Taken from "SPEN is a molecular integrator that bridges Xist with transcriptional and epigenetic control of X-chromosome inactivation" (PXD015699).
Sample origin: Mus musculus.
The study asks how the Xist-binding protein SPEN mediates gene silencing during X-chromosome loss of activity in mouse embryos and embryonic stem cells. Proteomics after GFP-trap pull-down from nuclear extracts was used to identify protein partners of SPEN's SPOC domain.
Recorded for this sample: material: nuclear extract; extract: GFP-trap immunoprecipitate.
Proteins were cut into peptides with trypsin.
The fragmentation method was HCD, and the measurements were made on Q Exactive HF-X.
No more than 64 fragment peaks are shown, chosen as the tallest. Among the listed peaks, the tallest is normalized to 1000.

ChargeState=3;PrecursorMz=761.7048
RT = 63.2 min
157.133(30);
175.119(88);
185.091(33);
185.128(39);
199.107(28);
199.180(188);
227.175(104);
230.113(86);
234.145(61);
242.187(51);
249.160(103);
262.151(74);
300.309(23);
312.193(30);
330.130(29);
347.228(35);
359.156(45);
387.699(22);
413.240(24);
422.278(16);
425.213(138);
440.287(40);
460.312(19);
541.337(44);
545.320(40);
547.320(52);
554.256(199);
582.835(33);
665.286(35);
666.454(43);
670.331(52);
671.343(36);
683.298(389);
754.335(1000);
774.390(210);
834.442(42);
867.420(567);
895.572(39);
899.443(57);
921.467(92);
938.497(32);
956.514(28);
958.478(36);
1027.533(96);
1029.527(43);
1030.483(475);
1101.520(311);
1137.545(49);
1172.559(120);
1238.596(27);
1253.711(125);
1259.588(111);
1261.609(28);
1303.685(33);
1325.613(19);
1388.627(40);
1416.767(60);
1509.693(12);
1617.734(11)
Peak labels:
- 867.420: y16-NH3²⁺
- 774.390: b6
- 1027.533: y18²⁺
- 921.467: y8
- 234.145: y2
- 1137.545: y10
- 834.442: y7
- 545.320: int(FRLQ)
- 958.478: b8
- 347.228: y3
- 1238.596: y11
- 387.699: b6²⁺
- 1325.613: y12
- 460.312: y4
- 1509.693: y14
Proposed sequence: NDFRLQPSSTSESMDQLLSK (0.99)
Monoisotopic mass: 2282.0849 Da | Intensity explained: 23% | Protein: Ataxin-2 (Atxn2, O70305) | Order not fixed by the main ion series: N1-D2, F3-Q6, P7-S8, S11-E12, M14-Q16, S19-K20
Probable co-eluting peptide: IIKPTLTQESAAYIAEEYSR/3 at m/z 761.73, with y1 175.119, b2 227.175, y2 262.151, y3 425.213, y4 554.256, b6 666.454, y5 683.298, y6 754.335, y8 1030.483, y9 1101.520, y10 1172.559, b12 1253.711, y11 1259.588, y12 1388.627, b13 1416.767, y14 1617.734